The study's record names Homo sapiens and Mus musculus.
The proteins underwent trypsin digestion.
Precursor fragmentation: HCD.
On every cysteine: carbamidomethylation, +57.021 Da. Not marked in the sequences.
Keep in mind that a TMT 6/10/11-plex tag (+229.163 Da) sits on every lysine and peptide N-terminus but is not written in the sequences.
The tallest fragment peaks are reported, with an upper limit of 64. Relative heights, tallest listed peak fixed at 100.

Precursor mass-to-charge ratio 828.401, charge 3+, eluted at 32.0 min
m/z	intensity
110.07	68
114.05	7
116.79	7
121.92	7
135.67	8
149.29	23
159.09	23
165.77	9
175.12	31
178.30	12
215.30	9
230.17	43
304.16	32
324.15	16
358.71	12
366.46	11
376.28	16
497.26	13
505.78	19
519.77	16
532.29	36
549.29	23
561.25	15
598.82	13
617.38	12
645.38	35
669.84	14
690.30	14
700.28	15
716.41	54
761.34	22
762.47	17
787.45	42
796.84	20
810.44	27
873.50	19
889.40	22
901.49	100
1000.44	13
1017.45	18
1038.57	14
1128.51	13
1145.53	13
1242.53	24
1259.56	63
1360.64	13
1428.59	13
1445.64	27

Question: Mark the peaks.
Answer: 901.49 b7+, 110.07 imm(H), 1259.56 y10+, 716.41 b5+, 230.17 cleaved tag, 787.45 b6+, 532.29 b3+, 645.38 b4+, 304.16 y2+, 175.12 y1+, 1445.64 y11+, 1242.53 y10-NH3+, 159.09 imm(W), 761.34 y6+, 889.40 y7+, 873.50 a7+, 1017.45 y8+, 519.77 b8++, 669.84 b10++, 690.30 y5+, 1000.44 y8-NH3+, 617.38 a4+

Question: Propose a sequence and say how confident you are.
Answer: {"SSQLAANHWNQQQAEQEER": 0.99}